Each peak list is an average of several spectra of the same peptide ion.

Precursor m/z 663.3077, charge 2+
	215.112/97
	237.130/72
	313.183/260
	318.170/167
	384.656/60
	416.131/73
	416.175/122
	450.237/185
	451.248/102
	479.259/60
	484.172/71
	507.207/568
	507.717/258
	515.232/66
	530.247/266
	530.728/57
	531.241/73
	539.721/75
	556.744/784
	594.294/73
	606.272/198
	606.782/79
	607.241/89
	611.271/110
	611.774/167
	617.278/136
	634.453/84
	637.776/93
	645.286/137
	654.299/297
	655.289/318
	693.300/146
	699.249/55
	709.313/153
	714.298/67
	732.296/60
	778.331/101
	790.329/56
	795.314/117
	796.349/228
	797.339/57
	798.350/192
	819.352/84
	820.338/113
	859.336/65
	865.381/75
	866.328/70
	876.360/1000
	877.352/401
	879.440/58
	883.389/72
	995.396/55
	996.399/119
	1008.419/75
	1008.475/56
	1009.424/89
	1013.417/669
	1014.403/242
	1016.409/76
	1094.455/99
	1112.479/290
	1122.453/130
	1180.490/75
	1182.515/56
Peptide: NVVHGSDSPDNGK (secure, 99%)
Elemental formula: C53H84N18O22; Calculated monoisotopic mass: 1324.6008 Da
Assignments: 318.170 [y3+]; 530.247 [y5+]; 617.278 [y6+]; 732.296 [y7+]; 819.352 [y8+]; 876.360 [y9+]; 1013.417 [y10+]; 507.207 [y10++]; 1112.479 [y11+]; 556.744 [y11++]; 606.272 [y12++]; 313.183 [b3+]; 450.237 [b4+]; 594.294 [b6+]; 709.313 [b7+]; 796.349 [b8+]; 1008.419 [b10+]; 1122.453 [b11+]; 416.175 [y4-NH3+]; 714.298 [y7-H2O+]; 859.336 [y9-NH3+]; 995.396 [y10-H2O+]; 996.399 [y10-NH3+]; 1094.455 [y11-H2O+]; 778.331 [b8-H2O+]; 654.299 [parent-H2O++]; 237.130 [VH internal]; 451.248 [b4+ isotope]; 507.717 [y10++ isotope]; 606.782 [y12++ isotope]; 797.339 [b8+ isotope]; 877.352 [y9+ isotope]; 1009.424 [b10+ isotope]

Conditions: The origin of the sample is Zea mays. Fragmentation was done with CID.